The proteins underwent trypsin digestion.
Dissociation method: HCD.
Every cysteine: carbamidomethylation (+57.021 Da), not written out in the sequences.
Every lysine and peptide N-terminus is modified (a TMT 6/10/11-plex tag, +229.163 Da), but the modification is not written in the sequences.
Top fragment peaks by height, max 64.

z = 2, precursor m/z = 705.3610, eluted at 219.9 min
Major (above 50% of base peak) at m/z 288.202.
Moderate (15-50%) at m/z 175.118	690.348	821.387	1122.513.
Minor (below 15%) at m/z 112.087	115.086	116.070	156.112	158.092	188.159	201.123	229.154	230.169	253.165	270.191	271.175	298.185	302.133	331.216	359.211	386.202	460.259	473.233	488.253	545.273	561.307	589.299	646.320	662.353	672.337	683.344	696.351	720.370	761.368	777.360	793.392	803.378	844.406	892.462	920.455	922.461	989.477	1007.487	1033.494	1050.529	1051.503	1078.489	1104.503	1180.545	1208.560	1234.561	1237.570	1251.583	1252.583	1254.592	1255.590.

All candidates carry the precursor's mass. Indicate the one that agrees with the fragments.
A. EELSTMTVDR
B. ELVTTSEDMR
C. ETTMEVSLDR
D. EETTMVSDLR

(D)
The matched b and y ions number 6 for A, 3 for B, 8 for C and 13 for D.

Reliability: very strong, 99%
Identified fragments: 288.202 y2+; 1122.513 b8+; 175.118 y1+; 821.387 b5+; 690.348 b4+; 230.169 tag ion; 488.253 b2+; 359.211 b1+; 920.455 b6+; 271.175 y2-NH3+; 589.299 b3+; 158.092 y1-NH3+; 1051.503 y9+; 672.337 b4-H2O+; 331.216 a1+; 922.461 y8+; 803.378 b5-H2O+; 1104.503 b8-H2O+; 793.392 a5+; 460.259 a2+; 1007.487 b7+; 696.351 precursor-H2O++; 662.353 a4+; 561.307 a3+; 720.370 y6+; 112.087 imm. R-NH3; 892.462 a6+; 989.477 b7-H2O+; 386.202 y3-NH3+; 473.233 y4-NH3+; 1033.494 y9-H2O+; 302.133 internal VSD; 270.191 y2-H2O+